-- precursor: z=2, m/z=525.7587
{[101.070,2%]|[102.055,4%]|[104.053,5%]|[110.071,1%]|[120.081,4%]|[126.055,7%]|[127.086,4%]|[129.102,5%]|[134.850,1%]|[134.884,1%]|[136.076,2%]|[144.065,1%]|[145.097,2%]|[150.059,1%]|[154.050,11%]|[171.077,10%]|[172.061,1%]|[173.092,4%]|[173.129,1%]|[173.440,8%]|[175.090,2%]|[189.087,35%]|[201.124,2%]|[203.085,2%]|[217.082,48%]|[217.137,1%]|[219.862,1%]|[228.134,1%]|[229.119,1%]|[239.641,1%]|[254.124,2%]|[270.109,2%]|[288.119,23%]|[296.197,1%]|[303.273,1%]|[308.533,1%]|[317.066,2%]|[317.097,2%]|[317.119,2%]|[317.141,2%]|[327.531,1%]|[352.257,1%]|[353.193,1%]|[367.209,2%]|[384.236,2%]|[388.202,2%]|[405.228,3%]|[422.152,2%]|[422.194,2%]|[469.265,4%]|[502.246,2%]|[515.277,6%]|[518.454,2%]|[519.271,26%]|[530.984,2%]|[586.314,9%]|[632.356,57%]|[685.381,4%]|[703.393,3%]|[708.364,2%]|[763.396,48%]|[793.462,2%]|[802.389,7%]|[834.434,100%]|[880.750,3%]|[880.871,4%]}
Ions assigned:
- y1, 150.059
- y3, 405.228
- y4, 519.271
- y5, 632.356
- y6, 763.396
- y7, 834.434
- b2, 217.082
- b3, 288.119
- b7, 802.389
- y3-NH3, 388.202
- y4-NH3, 502.246
- b3-H2O, 270.109
- a2, 189.087
- int(AM-CO), 175.090
- int(AM), 203.085
- int(LN), 228.134
- int(LNR), 384.236
- int(MLNR), 515.277
- imm E, 102.055
- imm M, 104.053
ID: SEAMLNRVM
Conf.: confident
Mods: none
Elemental formula: C42H75N13O14S2
Calculated monoisotopic mass: 1049.4998 Da
Precursor error: +2.9 ppm
Matched intensity: 74%
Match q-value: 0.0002

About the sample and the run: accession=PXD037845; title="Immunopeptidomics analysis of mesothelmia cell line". The sample was prepared from Homo sapiens. Protease treatment was omitted before the peptides were measured. Recorded on Orbitrap Fusion.